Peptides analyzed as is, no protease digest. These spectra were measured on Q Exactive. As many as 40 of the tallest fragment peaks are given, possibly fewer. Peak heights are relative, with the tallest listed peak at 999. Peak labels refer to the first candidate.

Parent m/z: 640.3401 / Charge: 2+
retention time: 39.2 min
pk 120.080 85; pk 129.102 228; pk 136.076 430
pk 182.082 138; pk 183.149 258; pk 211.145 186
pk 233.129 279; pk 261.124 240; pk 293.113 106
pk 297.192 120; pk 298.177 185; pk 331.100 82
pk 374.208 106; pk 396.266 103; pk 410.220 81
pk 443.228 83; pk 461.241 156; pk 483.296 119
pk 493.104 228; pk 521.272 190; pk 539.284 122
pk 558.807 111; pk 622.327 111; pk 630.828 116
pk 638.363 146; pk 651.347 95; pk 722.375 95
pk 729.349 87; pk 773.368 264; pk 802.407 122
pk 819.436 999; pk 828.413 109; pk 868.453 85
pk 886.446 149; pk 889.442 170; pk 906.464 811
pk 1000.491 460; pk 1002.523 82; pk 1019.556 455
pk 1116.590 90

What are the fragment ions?
| m/z | ion |
|---|---|
| 136.08 | immonium Y |
| 182.08 | y1 |
| 183.15 | int(PL-CO) |
| 211.15 | int(PL) |
| 233.13 | a2 |
| 261.12 | b2 |
| 293.11 | y2-NH3 |
| 297.19 | int(PAK) |
| 298.18 | int(PLS) |
| 374.21 | b3 |
| 410.22 | y7^2 |
| 443.23 | b4-H2O |
| 461.24 | b4 |
| 558.81 | y10^2 |
| 638.36 | int(PAKVNQ) |
| 651.35 | y5 |
| 802.41 | y7-NH3 |
| 819.44 | y7 |
| 889.44 | y8-NH3 |
| 906.46 | y8 |
| 1002.52 | y9-NH3 |
| 1019.56 | y9 |

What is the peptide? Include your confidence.
YPLSPAKVNQY (prob. 0.99)

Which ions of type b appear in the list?
b2, b3 and b4.

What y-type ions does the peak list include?
y1, y5, y7, y8, y9 and y10.

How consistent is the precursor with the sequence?
Calc. m/z 640.3377, error +3.8 ppm.